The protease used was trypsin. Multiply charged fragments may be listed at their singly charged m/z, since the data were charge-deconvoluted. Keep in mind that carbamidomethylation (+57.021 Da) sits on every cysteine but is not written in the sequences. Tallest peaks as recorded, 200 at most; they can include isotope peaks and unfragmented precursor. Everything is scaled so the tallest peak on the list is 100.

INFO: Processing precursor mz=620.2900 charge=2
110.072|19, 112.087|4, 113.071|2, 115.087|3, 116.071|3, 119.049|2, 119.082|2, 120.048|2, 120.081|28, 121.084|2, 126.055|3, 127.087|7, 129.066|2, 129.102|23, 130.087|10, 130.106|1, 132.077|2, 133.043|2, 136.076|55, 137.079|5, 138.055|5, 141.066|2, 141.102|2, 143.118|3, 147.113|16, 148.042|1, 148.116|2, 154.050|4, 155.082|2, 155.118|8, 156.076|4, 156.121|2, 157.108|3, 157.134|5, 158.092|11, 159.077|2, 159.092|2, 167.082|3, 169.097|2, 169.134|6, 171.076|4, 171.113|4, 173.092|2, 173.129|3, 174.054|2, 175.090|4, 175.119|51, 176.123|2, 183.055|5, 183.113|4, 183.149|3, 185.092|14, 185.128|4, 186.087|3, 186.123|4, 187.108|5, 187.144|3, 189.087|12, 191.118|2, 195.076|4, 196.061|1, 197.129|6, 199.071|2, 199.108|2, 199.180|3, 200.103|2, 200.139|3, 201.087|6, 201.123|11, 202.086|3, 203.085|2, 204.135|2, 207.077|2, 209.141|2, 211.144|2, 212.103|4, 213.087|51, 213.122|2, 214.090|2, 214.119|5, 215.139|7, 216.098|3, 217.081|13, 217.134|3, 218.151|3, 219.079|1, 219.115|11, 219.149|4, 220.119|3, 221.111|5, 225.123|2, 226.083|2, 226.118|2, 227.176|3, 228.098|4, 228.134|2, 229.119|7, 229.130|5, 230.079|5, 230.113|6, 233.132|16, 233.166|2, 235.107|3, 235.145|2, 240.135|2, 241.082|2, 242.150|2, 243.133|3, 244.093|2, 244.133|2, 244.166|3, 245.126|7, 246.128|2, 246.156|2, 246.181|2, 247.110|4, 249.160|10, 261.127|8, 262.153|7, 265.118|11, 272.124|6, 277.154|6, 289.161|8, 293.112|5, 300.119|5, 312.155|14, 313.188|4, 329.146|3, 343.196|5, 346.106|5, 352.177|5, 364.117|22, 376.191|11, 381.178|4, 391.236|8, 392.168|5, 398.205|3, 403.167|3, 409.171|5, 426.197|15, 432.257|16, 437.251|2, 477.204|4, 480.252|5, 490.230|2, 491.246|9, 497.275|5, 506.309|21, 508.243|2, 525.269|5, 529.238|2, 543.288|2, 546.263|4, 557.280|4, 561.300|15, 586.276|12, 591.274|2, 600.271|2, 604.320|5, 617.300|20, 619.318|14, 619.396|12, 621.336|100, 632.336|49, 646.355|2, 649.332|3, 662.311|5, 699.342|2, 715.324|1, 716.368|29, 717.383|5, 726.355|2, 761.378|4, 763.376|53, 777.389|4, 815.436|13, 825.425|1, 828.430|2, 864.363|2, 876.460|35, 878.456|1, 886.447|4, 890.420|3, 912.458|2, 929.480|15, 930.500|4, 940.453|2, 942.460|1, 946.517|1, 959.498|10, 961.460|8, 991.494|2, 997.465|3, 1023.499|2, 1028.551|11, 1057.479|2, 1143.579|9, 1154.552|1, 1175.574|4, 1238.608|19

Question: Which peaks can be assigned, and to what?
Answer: y1 +R = 175.119, y2 +S = 262.153, y4 +AV = 432.257, y5 +E = 561.300, y6 +A = 632.336, y7 +M = 763.376, y8 +L = 876.460, y9 +M(ox) = 1023.499, b2 +SE = 217.081, b3 +M(ox) = 364.117, b4 +L = 477.204, y1-H2O = 157.108, y1-NH3 = 158.092, y2-NH3 = 245.126, y5-H2O = 543.288, y9-CH4SO = 959.498, b2-H2O = 199.071, b3-CH4SO = 300.119, b3-H2O = 346.106, a2 = 189.087, internal AEA = 272.124, internal M(ox)LM = 392.168, internal MAEA = 403.167, imm. R-NH3 = 112.087, y1 isotope = 176.123, y2-NH3 isotope = 246.128

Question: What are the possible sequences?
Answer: SEM(ox)LMAEAVSR (confidence 99%)

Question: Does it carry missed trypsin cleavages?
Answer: No missed cleavages.

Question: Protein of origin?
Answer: T-complex protein 1 subunit beta (LOC118263692, A0A9R0CWS6, Spodoptera frugiperda), residues 435 to 445 (other genes whose proteins hold it: 1).